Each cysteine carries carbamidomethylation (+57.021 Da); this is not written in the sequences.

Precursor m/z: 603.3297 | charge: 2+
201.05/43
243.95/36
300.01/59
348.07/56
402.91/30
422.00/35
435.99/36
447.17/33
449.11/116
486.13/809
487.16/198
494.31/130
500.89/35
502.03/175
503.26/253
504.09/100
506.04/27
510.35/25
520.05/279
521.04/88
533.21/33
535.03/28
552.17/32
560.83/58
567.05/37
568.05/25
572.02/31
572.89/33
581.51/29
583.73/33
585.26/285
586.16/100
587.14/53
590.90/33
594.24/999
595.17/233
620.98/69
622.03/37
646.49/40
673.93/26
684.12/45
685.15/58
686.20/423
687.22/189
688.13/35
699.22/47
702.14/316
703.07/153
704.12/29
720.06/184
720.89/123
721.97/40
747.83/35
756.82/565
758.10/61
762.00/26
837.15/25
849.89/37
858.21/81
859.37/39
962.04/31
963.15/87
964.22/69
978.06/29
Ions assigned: 486.13 y4, 585.26 y5, 686.20 y6, 858.21 y8, 503.26 y9++, 201.05 b2, 348.07 b3, 449.11 b4, 520.05 b5, 620.98 b6, 720.06 b7, 494.31 y9-H2O++, 502.03 b5-H2O, 702.14 b7-H2O, 594.24 precursor-H2O++, 487.16 y4 M+1, 521.04 b5 M+1, 586.16 y5 M+1, 622.03 b6 M+1, 687.22 y6 M+1, 703.07 b7-H2O M+1, 859.37 y8 M+1
What it could be:
* AEFTATVPLTR - high, 99%
Elemental formula: C54H88N14O17
Cleavages seen: 6 of 10
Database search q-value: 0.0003
Observed mass: 1204.645 Da
Order taken from the database: A1-E2, P8-R11

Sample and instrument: The proteins underwent trypsin digestion. How were the ions fragmented? By CID. Fragment masses are of low resolution, good to about 0.5 m/z.